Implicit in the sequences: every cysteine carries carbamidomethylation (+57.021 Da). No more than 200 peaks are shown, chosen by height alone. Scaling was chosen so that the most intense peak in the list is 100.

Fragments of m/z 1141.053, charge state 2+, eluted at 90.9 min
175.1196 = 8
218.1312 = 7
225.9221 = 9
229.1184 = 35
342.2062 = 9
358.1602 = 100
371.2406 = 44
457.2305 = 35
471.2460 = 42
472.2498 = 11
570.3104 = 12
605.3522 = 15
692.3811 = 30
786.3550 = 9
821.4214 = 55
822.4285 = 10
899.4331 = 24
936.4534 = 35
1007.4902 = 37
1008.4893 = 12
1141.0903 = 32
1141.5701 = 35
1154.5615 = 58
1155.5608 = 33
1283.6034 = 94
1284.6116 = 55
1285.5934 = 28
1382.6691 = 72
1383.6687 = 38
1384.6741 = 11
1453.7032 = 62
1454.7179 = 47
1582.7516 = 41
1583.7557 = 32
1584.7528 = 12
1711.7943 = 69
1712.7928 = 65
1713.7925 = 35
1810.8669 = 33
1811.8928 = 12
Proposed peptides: {"IDELVEEAVEFADESPHPVR": 0.99}
Mods: none
Molecular formula: C100H153N25O36
Calculated mass: 2280.0910 Da
Matched intensity: 90%
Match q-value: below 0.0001
Measured neutral mass: 2280.091 Da
Order not fixed by the main ion series: I1-D2, P16-H17, P18-V19
Fragment annotation: 175.1196 = y1, 229.1184 = b2, 358.1602 = b3, 371.2406 = y3, 457.2305 = internal-DELV, 471.2460 = b4, 472.2498 = b4 isotope, 570.3104 = b5, 605.3522 = y5, 692.3811 = y6, 821.4214 = y7, 822.4285 = y7 isotope, 899.4331 = b8, 936.4534 = y8, 1007.4902 = y9, 1008.4893 = y9 isotope, 1154.5615 = y10, 1155.5608 = y10 isotope, 1283.6034 = y11, 1284.6116 = y11 isotope, 1382.6691 = y12, 1383.6687 = y12 isotope, 1384.6741 = y12 2nd isotope, 1453.7032 = y13, 1454.7179 = y13 isotope, 1582.7516 = y14, 1583.7557 = y14 isotope, 1584.7528 = y14 2nd isotope, 1711.7943 = y15, 1712.7928 = y15 isotope, 1713.7925 = y15 2nd isotope, 1810.8669 = y16

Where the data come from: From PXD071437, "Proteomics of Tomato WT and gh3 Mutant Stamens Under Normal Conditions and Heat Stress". The biological source of the sample is Solanum lycopersicum. Sample details: strain: Micro-Tom; material: stamens from 10 mm floral buds. Proteins were subjected to digestion with trypsin. Acquisition instrument: Q Exactive.